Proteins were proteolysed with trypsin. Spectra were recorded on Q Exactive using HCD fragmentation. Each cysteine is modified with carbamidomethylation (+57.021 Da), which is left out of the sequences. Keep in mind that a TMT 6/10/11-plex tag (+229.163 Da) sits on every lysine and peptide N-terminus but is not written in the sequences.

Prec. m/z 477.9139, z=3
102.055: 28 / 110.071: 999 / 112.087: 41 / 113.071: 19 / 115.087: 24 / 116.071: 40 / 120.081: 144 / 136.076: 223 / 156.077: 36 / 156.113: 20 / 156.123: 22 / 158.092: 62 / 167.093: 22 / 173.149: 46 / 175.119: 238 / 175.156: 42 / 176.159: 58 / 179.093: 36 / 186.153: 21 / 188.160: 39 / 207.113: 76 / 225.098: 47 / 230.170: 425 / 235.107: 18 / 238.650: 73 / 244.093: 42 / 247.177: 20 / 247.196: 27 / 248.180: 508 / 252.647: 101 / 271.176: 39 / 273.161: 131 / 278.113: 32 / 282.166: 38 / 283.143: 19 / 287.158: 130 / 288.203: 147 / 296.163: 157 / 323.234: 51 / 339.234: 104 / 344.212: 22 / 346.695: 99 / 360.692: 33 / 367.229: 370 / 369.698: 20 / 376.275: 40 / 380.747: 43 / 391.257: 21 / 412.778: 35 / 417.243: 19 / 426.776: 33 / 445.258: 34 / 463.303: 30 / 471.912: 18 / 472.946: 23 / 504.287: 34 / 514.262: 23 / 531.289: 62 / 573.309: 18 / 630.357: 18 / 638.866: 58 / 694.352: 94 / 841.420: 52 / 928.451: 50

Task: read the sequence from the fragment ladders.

Converting the precursor at m/z 477.9139 (3+) to neutral mass gives 1430.720 Da.

The y series is read from the C-terminus and starts from water plus a proton (19.018):
y1 175.119: +156.101 = R
y2 288.203: +113.084 = L/I
y3 417.243: +129.040 = E
y4 531.289: +114.046 = N
y5 694.352: +163.063 = Y
y6 841.420: +147.068 = F
y7 928.451: +87.031 = S
MH+ - last y ion: 503.28 = a gap consistent with H + H, after taking off the terminal +229.16

Reading from the N-terminal end, the b series starts at a proton (1.007):
b1 367.229: +366.222 = H with the terminal +229.16
b2 504.287: +137.058 = H

Peptide: HHSFYNELR | calculated mass: 1430.726 Da. Caveat: nothing in these steps tells L from I.

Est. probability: 99%
Annotation: y1 = 175.119, y2 = 288.203, y3 = 417.243, y4 = 531.289, y5 = 694.352, y6 = 841.420, y7 = 928.451, b1 = 367.229, b2 = 504.287, b2^2 = 252.647, b3^2 = 296.163, b4^2 = 369.698, y1-NH3 = 158.092, y2-NH3 = 271.176, y4-NH3 = 514.262, b3-H2O = 573.309, b3-H2O^2 = 287.158, b4-H2O^2 = 360.692, a1 = 339.234, p-H2O^3 = 471.912, int. SF-CO = 207.113, int. HS = 225.098, int. SF = 235.107, int. NE = 244.093, int. YN = 278.113, Imm-E = 102.055, Imm-H = 110.071, Imm-R-NH3 = 112.087, Imm-F = 120.081, Imm-Y = 136.076, intact tag = 230.170